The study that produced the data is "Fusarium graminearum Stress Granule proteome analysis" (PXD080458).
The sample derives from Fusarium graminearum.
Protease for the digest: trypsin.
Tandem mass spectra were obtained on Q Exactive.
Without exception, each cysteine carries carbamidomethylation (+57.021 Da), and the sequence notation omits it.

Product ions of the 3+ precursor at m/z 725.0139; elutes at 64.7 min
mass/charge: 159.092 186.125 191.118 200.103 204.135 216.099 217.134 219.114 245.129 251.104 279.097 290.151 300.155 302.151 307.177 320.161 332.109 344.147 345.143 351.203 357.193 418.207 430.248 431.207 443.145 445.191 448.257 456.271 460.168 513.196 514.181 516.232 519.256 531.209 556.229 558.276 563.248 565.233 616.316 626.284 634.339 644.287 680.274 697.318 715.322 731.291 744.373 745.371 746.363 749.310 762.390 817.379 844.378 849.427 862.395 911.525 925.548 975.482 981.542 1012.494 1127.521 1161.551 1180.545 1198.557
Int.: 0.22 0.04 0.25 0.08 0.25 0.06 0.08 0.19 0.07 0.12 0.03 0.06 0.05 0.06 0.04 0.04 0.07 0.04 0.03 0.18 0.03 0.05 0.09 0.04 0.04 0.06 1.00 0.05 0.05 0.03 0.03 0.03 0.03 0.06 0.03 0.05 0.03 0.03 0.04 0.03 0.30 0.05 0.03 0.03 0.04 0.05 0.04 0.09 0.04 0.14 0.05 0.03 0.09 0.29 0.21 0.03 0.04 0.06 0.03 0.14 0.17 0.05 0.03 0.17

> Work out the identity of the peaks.
204.135: y2 | 351.203: y3 | 448.257: y4 | 634.339: y5 | 762.390: y6 | 849.427: y7 | 1012.494: y8 | 1127.521: y9 | 1198.557: y10 | 219.114: b2 | 290.151: b3 | 418.207: b4 | 519.256: b5 | 749.310: b7 | 862.395: b8 | 975.482: b9 | 1161.551: b11 | 186.125: y2-H2O | 430.248: y4-H2O | 745.371: y6-NH3 | 1180.545: y10-H2O | 844.378: b8-H2O | 191.118: a2 | 200.103: internal-AQ | 216.099: internal-SQ | 217.134: internal-PF-CO | 245.129: internal-PF | 251.104: internal-YS | 279.097: internal-DY | 300.155: internal-LAD | 302.151: internal-PFG | 332.109: internal-TDD | 344.147: internal-DDL | 345.143: internal-QTD | 431.207: internal-WPF | 445.191: internal-TDDL | 460.168: internal-QTDD | 159.092: immonium W

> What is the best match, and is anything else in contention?
AFAQTDDLLADYSQWPFGK
Estimated confidence: 0.99
Other contenders: nothing close

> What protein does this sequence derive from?
Vacuolar protein sorting-associated protein 74 (FUG_LOCUS356339, A0A4U9FDY5, Gibberella zeae), residues 339 to 357.

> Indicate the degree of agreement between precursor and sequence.
Compared with the calculated m/z (725.0127), the error amounts to +1.6 ppm.

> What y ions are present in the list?
y2, y3, y4, y5, y6, y7, y8, y9 and y10.